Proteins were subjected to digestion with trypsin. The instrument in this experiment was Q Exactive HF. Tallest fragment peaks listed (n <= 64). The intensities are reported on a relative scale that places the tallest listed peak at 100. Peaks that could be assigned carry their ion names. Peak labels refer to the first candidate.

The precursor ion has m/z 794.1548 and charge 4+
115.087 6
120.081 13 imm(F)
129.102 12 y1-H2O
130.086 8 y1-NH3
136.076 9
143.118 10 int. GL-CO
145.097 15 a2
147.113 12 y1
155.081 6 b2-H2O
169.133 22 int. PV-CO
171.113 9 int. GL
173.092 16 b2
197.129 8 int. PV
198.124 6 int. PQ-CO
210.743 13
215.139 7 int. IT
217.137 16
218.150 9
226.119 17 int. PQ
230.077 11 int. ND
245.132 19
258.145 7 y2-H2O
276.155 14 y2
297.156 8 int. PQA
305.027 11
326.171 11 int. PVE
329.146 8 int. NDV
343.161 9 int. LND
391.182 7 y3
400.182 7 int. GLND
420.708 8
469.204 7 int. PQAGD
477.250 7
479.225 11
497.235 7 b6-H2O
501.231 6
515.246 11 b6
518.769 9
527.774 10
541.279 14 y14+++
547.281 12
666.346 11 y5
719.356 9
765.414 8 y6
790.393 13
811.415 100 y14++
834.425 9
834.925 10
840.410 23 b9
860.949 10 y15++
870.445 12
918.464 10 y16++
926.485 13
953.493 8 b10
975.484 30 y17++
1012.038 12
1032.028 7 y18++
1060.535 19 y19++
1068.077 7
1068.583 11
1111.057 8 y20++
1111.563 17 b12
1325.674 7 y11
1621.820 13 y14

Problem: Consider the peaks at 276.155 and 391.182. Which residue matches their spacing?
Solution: The two peaks differ by 115.027; this matches aspartate (D), residue mass 115.027.

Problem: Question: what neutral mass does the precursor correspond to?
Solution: 3172.590 Da, found by subtracting 1.00728 from the m/z and multiplying the difference by 4.

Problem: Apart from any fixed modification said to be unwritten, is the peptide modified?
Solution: Modifications to report: none.

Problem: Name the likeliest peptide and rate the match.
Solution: TAGPSTPVEITGLNDVPQAGDQFLVFKDEK, 0.99

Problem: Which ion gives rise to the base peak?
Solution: mz=811.415; ion=y14++; description=the last 14 residues (PQAGDQFLVFKDEK), charge 2+

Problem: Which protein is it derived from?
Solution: Translation initiation factor IF-2 (infB, P17889), residues 447 to 476.

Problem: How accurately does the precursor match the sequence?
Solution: theoretical_mz=794.1555; error=-0.9 ppm.

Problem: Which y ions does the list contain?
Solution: y1, y2, y3, y5, y6, y11, y14, y15, y16, y17, y18, y19 and y20.